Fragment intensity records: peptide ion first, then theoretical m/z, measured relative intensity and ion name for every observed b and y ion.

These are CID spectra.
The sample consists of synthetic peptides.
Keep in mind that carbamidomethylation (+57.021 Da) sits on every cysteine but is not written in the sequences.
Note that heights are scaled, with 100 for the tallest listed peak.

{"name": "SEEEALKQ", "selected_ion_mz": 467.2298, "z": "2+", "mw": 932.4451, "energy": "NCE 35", "peaks": {"659.288": [100, "b6"], "459.293": [98, "y4"], "717.378": [82, "y6"], "787.383": [66, "b7"], "275.171": [63, "y2"], "147.076": [42, "y1"], "217.082": [40, "b2"], "588.335": [27, "y5"], "388.255": [19, "y3"], "546.204": [18, "b5"], "346.124": [13, "b3"], "394.195": [11, "b7^2+"], "359.193": [6, "y6^2+"], "423.714": [6, "y7^2+"], "475.167": [3, "b4"]}}

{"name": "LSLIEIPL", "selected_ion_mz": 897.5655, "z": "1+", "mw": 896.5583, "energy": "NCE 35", "peaks": {"669.418": [100, "b6"], "556.334": [27, "b5"], "314.207": [2, "b3"], "427.292": [2, "b4"], "766.471": [2, "b7"], "471.281": [1, "y4"]}}

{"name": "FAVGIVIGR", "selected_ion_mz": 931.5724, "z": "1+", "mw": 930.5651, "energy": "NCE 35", "peaks": {"488.287": [100, "b5"], "587.355": [60, "b6"], "375.203": [26, "b4"], "700.439": [26, "b7"], "318.181": [23, "b3"], "345.224": [18, "y3"], "614.398": [18, "y6"], "713.467": [18, "y7"], "784.504": [12, "y8"], "557.377": [11, "y5"], "444.293": [7, "y4"], "757.461": [7, "b8"]}}

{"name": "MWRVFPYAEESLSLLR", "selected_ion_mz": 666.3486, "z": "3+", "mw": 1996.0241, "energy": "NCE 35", "peaks": {"755.363": [100, "b12^2+"], "488.319": [99, "y4"], "655.305": [74, "b10^2+"], "798.879": [72, "b13^2+"], "688.435": [61, "y6"], "601.403": [47, "y5"], "911.963": [47, "b15^2+"], "590.814": [43, "y10^2+"], "401.287": [38, "y3"], "526.263": [37, "b8^2+"], "698.821": [37, "b11^2+"], "817.418": [36, "b6"], "639.340": [28, "y11^2+"], "720.365": [28, "b5"], "288.203": [21, "y2"], "946.520": [21, "y8"], "855.421": [20, "b14^2+"], "573.297": [17, "b4"], "1051.518": [17, "b8"], "490.744": [15, "b7^2+"], "980.481": [14, "b7"], "509.282": [11, "y9^2+"], "1017.557": [10, "y9"], "473.764": [8, "y8^2+"], "409.243": [7, "y7^2+"], "712.875": [7, "y12^2+"], "840.459": [7, "y14^2+"], "933.499": [7, "y15^2+"], "360.686": [5, "b5^2+"], "474.228": [5, "b3"], "1180.621": [5, "y10"], "762.409": [4, "y13^2+"], "244.663": [2, "y4^2+"], "301.205": [2, "y5^2+"], "201.147": [1, "y3^2+"], "318.127": [1, "b2"]}}

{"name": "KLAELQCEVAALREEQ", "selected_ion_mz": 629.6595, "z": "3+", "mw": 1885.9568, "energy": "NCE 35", "peaks": {"870.951": [100, "b15^2+"], "741.909": [22, "b13^2+"], "674.347": [20, "y5"], "663.858": [19, "b12^2+"], "816.421": [19, "y7"], "561.263": [18, "y4"], "607.316": [18, "b11^2+"], "745.384": [18, "y6"], "806.430": [18, "b14^2+"], "571.797": [14, "b10^2+"], "536.279": [12, "b9^2+"], "408.714": [6, "y7^2+"], "522.770": [5, "y9^2+"], "555.350": [5, "b5"], "373.196": [3, "y6^2+"], "442.266": [3, "b4"], "486.745": [3, "b8^2+"], "915.489": [3, "y8"], "972.482": [3, "b8"], "1071.550": [3, "b9"], "405.162": [2, "y3"], "458.248": [2, "y8^2+"], "602.785": [2, "y10^2+"], "683.409": [2, "b6"], "1142.587": [1, "b10"]}}

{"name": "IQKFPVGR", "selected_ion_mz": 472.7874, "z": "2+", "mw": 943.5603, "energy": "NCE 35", "peaks": {"370.245": [100, "b3"], "428.262": [77, "y4"], "703.425": [68, "y6"], "575.330": [51, "y5"], "242.150": [34, "b2"], "517.313": [28, "b4"], "352.216": [18, "y6^2+"], "416.245": [11, "y7^2+"], "175.119": [8, "y1"], "214.634": [4, "y4^2+"], "232.140": [3, "y2"], "357.221": [3, "b6^2+"], "385.732": [3, "b7^2+"], "770.456": [3, "b7"]}}